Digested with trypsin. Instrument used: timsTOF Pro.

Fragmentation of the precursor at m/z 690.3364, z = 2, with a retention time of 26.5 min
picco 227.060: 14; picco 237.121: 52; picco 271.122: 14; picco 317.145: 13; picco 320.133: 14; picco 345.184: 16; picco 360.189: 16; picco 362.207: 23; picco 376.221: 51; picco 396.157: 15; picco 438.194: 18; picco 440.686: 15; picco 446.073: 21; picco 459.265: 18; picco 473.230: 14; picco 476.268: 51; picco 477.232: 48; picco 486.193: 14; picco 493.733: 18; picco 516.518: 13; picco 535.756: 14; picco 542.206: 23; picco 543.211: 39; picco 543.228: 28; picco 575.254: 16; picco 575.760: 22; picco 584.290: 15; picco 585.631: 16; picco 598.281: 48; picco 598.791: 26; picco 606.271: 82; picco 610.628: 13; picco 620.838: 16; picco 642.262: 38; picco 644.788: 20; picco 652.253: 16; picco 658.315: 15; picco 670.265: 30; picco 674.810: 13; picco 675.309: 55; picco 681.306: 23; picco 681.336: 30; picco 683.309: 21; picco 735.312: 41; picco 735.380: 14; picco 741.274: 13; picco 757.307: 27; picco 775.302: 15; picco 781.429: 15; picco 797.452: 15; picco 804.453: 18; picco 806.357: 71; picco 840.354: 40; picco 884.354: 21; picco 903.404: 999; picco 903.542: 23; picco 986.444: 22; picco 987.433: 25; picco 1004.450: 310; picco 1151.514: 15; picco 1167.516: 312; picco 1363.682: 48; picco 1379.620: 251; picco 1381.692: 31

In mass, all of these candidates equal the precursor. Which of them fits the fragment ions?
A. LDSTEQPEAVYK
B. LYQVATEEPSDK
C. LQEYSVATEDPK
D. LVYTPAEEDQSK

LVYTPAEEDQSK, option D.

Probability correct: 0.99
Assignments:
362.207 y3
376.221 b3
459.265 b4-H2O
477.232 y4
493.733 y9-H2O++
542.206 int PAEED
575.254 y10-H2O++
575.760 y10-H2O++ iso1
606.271 y5
670.265 int PAEEDQ
681.336 precursor-H2O++
735.312 y6
806.357 y7
903.404 y8
986.444 y9-H2O
987.433 y9-NH3
1004.450 y9
1167.516 y10